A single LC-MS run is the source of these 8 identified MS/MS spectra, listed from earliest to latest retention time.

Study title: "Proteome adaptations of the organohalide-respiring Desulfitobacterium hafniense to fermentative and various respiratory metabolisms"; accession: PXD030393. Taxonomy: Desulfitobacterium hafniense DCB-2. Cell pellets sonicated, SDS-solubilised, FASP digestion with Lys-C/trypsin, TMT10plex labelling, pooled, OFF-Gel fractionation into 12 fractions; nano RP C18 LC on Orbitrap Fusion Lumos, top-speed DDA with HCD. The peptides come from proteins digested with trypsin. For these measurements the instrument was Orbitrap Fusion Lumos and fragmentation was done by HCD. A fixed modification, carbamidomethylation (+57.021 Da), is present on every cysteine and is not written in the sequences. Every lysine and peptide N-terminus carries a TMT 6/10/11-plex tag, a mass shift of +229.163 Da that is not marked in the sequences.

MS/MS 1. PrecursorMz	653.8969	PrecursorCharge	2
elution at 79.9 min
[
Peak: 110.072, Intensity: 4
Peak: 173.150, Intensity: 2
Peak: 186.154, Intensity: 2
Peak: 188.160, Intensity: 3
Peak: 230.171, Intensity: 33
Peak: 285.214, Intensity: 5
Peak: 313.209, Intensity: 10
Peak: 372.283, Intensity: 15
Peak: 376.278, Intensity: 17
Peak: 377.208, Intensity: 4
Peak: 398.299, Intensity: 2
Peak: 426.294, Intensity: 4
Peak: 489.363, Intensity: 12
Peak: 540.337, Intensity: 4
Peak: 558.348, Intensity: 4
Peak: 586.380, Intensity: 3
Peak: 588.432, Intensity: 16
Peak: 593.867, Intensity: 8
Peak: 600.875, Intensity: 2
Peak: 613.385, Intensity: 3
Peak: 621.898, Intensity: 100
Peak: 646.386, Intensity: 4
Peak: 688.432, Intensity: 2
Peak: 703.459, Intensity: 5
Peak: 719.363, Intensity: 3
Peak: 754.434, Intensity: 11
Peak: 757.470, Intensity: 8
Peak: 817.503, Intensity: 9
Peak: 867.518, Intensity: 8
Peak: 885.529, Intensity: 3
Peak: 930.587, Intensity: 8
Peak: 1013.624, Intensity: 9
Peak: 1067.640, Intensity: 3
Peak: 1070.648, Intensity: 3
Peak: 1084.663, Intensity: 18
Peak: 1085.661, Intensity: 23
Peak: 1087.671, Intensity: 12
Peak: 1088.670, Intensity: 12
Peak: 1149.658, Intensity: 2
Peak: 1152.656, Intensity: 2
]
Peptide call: M[Oxidation]INDVLK
ID confidence: very high, 99%
Calculated monoisotopic mass: 1305.7732 Da | Taxon: Desulfitobacterium hafniense
Labelled peaks:
cleaved tag: 230.171
y1: 376.278
b1: 377.208
b2-CH4SO: 426.294
y2: 489.363
b3-CH4SO: 540.337
y3: 588.432
precursor-CH4SO++: 621.898
y4: 703.459
b4: 719.363
b5-CH4SO: 754.434
y5: 817.503
b6-CH4SO: 867.518
y6: 930.587

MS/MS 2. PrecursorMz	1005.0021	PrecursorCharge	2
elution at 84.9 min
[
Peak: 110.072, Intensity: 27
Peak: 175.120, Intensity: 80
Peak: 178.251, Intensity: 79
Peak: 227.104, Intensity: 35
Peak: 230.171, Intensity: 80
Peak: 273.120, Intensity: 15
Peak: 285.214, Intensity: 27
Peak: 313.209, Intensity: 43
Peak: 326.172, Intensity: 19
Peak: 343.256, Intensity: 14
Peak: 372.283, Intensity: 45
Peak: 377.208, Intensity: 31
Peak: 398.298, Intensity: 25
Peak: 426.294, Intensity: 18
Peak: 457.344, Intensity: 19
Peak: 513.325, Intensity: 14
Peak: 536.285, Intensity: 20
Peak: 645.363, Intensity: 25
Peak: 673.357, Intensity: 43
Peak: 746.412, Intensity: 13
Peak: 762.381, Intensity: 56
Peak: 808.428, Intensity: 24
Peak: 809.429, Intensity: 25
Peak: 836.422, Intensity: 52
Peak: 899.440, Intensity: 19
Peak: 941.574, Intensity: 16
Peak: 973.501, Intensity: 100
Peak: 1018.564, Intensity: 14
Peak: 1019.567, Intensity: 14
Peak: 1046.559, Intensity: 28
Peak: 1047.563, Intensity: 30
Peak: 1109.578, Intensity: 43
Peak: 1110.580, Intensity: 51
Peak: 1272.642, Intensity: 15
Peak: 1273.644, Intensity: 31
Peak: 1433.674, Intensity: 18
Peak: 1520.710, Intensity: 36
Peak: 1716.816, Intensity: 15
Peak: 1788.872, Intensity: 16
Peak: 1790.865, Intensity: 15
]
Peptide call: M[Oxidation]ISCYPIHPEVFDR
ID confidence: very high, 99%
Calculated monoisotopic mass: 2007.9749 Da | Taxon: Desulfitobacterium hafniense
Labelled peaks:
H immonium: 110.072
y1: 175.120
cleaved tag: 230.171
y2-NH3: 273.120
internal PEV: 326.172
b1: 377.208
b2-CH4SO: 426.294
b3-CH4SO: 513.325
y4: 536.285
b4-CH4SO: 673.357
y6: 762.381
b5-CH4SO: 836.422
y7: 899.440
b7-CH4SO: 1046.559
b7-CH4SO 13C: 1047.563
y9: 1109.578
y9 13C: 1110.580
y10: 1272.642

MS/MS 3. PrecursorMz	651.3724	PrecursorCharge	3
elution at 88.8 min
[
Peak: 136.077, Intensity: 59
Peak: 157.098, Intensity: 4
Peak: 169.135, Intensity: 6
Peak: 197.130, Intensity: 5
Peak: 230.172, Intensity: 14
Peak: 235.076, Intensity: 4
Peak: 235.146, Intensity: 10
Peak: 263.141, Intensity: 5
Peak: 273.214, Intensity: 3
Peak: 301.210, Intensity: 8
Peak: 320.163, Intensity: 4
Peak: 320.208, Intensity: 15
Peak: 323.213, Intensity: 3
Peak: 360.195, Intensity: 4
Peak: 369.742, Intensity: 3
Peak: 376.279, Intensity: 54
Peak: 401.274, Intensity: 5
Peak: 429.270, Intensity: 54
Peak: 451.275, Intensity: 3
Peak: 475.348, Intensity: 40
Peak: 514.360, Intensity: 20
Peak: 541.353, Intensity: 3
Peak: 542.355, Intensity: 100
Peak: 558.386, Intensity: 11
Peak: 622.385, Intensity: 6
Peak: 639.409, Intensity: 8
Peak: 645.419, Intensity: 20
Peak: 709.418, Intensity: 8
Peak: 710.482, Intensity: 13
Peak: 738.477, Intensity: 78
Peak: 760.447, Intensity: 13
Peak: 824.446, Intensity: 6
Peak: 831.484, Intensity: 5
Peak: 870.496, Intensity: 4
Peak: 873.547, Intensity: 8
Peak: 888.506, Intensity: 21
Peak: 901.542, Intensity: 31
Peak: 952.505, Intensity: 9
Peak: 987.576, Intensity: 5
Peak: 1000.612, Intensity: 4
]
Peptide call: AQIPVYVGADSM[Oxidation]VK
ID confidence: very high, 99%
Calculated monoisotopic mass: 1951.0854 Da | Taxon: Desulfitobacterium hafniense
Labelled peaks:
Y immonium: 136.077
internal VG: 157.098
internal PV-CO: 169.135
internal PV: 197.130
cleaved tag: 230.172
internal SM[Oxidation]: 235.076
internal VY-CO: 235.146
internal VY: 263.141
a1: 273.214
b1: 301.210
internal YVG: 320.163
internal PVY: 360.195
y1: 376.279
a2: 401.274
b2: 429.270
y2: 475.348
a3: 514.360
b3: 542.355
y3-CH4SO: 558.386
y3: 622.385
b4: 639.409
y4-CH4SO: 645.419
y4: 709.418
a5: 710.482
b5: 738.477
y5-CH4SO: 760.447
y5: 824.446
y6-CH4SO: 831.484
a6: 873.547
y7-CH4SO: 888.506
b6: 901.542
y7: 952.505
y8-CH4SO: 987.576
b7: 1000.612

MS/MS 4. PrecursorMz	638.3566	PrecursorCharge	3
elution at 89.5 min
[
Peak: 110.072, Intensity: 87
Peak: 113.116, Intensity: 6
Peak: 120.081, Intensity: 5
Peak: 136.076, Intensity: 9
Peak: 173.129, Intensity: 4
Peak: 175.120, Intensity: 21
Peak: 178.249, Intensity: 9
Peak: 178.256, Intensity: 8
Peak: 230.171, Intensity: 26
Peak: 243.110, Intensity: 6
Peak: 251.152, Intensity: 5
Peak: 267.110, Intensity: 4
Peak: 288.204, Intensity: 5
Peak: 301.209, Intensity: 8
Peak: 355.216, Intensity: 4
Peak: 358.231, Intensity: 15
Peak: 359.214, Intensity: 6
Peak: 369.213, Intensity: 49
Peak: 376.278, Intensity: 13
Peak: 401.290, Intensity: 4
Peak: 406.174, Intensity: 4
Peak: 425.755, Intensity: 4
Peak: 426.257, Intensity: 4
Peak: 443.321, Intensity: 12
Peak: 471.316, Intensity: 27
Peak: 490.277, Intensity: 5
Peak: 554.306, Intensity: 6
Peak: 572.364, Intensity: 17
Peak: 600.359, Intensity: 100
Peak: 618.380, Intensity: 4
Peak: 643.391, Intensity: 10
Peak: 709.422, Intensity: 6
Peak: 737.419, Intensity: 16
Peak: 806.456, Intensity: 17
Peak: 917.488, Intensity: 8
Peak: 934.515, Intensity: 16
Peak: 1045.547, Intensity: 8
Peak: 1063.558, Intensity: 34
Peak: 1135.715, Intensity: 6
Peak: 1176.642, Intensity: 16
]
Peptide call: AGLEHLEQYNQLLR
ID confidence: very high, 99%
Calculated monoisotopic mass: 1912.0370 Da | Taxon: Desulfitobacterium hafniense
Labelled peaks:
H immonium: 110.072
Y immonium: 136.076
y1: 175.120
cleaved tag: 230.171
internal NQ: 243.110
internal HL: 251.152
internal EH: 267.110
y2: 288.204
b1: 301.209
b2: 358.231
b5++: 369.213
y3: 401.290
internal QYN: 406.174
b6++: 425.755
b6++ 13C: 426.257
a3: 443.321
b3: 471.316
b7++: 490.277
b8++: 554.306
a4: 572.364
b4: 600.359
y5: 643.391
a5: 709.422
b5: 737.419
y6: 806.456
y7-NH3: 917.488
y7: 934.515
y8-H2O: 1045.547
y8: 1063.558
y9: 1176.642

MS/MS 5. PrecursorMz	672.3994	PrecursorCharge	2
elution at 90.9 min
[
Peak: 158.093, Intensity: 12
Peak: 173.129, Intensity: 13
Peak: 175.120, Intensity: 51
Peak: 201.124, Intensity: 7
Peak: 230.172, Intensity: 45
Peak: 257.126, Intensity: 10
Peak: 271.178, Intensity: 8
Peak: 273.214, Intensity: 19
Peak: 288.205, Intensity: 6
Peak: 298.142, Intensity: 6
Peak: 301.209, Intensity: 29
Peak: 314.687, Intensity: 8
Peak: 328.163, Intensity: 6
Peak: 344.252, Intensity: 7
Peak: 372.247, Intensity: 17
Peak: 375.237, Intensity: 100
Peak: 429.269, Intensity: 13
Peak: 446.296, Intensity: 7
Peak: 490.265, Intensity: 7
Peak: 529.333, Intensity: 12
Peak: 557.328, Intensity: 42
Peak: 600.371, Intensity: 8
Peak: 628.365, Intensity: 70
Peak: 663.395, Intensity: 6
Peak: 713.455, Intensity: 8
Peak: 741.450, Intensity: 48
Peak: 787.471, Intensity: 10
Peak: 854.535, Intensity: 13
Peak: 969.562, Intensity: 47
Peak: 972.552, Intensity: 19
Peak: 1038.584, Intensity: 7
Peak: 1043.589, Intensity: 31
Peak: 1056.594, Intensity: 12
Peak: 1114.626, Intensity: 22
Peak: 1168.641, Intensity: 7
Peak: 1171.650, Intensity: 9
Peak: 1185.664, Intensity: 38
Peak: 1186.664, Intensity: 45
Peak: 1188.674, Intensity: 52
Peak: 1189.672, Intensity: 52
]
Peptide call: AAGQALLDSLR
ID confidence: very high, 99%
Calculated monoisotopic mass: 1342.7772 Da | Taxon: Desulfitobacterium hafniense
Labelled peaks:
y1-NH3: 158.093
internal SL-CO: 173.129
y1: 175.120
internal SL: 201.124
cleaved tag: 230.172
internal AGQ: 257.126
y2-NH3: 271.178
a1: 273.214
y2: 288.205
b1: 301.209
internal AGQA: 328.163
a2: 344.252
b2: 372.247
y3: 375.237
b3: 429.269
y4: 490.265
a4: 529.333
b4: 557.328
a5: 600.371
b5: 628.365
precursor-H2O++: 663.395
a6: 713.455
b6: 741.450
y7: 787.471
b7: 854.535
b8: 969.562
y9: 972.552
b9-H2O: 1038.584
y10: 1043.589
b9: 1056.594

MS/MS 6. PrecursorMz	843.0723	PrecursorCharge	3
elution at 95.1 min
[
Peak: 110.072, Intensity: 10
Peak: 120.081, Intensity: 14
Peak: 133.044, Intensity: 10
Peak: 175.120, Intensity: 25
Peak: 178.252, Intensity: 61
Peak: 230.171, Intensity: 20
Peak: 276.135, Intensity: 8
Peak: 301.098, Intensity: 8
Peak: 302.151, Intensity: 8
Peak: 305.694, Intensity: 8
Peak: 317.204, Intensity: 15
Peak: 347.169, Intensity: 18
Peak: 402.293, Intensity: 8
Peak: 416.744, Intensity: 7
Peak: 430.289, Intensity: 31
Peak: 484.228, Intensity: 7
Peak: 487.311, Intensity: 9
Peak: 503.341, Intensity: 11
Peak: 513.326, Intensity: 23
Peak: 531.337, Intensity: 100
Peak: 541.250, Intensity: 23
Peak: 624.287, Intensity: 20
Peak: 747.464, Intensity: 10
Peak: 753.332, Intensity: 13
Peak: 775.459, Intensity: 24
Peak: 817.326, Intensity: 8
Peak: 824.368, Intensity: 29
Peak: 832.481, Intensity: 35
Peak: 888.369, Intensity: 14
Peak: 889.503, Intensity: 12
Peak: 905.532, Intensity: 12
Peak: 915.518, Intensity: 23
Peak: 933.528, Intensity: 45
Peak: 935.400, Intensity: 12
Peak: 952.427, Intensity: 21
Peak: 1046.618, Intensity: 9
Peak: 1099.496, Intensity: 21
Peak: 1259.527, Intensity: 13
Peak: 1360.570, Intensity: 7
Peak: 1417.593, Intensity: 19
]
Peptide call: SLTPFGTLGTCFQAEM[Oxidation]GHGDR
ID confidence: very high, 99%
Calculated monoisotopic mass: 2526.1834 Da | Taxon: Desulfitobacterium hafniense
Labelled peaks:
H immonium: 110.072
F immonium: 120.081
C(cam) immonium: 133.044
y1: 175.120
cleaved tag: 230.171
internal FQ: 276.135
internal PFG: 302.151
b1: 317.204
y3: 347.169
a2: 402.293
b2: 430.289
y4: 484.228
a3: 503.341
b3-H2O: 513.326
b3: 531.337
y5: 541.250
y6-CH4SO: 624.287
a5: 747.464
y7-CH4SO: 753.332
b5: 775.459
y7: 817.326
y8-CH4SO: 824.368
b6: 832.481
y8: 888.369
a7: 905.532
b7-H2O: 915.518
b7: 933.528
y9-CH4SO: 952.427
b8: 1046.618
y10-CH4SO: 1099.496
y11-CH4SO: 1259.527
y12-CH4SO: 1360.570
y13-CH4SO: 1417.593

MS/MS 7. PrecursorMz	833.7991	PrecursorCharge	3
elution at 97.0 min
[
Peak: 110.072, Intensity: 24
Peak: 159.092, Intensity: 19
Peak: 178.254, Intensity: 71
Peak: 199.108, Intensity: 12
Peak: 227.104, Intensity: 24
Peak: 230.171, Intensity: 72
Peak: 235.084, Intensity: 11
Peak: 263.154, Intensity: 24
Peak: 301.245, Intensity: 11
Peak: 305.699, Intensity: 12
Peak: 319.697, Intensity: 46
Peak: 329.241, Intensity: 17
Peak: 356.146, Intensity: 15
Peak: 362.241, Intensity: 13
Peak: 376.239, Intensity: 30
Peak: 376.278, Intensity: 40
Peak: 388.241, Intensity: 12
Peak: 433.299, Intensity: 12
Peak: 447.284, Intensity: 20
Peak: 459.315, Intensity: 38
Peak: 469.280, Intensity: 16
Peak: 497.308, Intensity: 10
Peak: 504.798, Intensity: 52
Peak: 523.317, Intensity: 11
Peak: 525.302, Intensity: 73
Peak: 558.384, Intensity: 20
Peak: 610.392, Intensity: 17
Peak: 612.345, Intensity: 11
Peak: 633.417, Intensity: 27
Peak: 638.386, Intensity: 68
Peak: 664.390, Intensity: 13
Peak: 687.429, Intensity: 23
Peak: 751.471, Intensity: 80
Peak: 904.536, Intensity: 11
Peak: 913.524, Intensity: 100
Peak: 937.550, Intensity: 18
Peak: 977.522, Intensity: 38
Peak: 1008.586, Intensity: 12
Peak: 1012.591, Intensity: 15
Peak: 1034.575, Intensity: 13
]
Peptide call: GTHLIWATGGSLVPEEVM[Oxidation]K
ID confidence: very high, 99%
Calculated monoisotopic mass: 2498.3609 Da | Taxon: Desulfitobacterium hafniense
Labelled peaks:
H immonium: 110.072
W immonium: 159.092
internal PE-CO: 199.108
internal PE: 227.104
cleaved tag: 230.171
b3++: 263.154
b4++: 319.697
internal PEE: 356.146
b5++: 376.239
y1: 376.278
b2: 388.241
y2-CH4SO: 459.315
b6++: 469.280
a3: 497.308
b7++: 504.798
y2: 523.317
b3: 525.302
y3-CH4SO: 558.384
a4: 610.392
b10++: 612.345
b4: 638.386
y4-CH4SO: 687.429
b5: 751.471
y6-CH4SO: 913.524
b6: 937.550
y6: 977.522
b7: 1008.586
y7-CH4SO: 1012.591

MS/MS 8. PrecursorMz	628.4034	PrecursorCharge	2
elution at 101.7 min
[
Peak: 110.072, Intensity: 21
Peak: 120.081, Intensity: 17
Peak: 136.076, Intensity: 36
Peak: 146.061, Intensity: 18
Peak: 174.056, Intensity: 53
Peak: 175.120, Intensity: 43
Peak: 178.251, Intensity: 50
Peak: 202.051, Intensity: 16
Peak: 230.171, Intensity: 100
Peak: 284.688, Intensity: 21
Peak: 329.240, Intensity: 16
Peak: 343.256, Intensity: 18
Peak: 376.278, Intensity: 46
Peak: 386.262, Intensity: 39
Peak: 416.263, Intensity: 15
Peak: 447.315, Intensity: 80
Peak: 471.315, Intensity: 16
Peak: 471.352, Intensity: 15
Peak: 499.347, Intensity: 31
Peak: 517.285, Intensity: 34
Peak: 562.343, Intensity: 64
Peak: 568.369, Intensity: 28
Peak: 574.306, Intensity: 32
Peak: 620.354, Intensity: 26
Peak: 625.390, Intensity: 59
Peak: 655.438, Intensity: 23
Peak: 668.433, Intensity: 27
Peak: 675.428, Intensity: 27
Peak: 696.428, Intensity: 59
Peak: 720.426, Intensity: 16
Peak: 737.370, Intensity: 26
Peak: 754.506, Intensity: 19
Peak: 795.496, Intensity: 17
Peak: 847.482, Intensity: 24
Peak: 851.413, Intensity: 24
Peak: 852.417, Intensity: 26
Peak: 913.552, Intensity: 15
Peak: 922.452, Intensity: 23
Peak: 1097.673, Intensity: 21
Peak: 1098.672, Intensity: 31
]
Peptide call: IQLAVLVDR
ID confidence: high, 90%
Calculated monoisotopic mass: 1254.7863 Da | Taxon: Desulfitobacterium hafniense
Labelled peaks:
y1: 175.120
cleaved tag: 230.171
b1: 343.256
b2: 471.315
b4: 655.438
b5: 754.506
y8: 913.552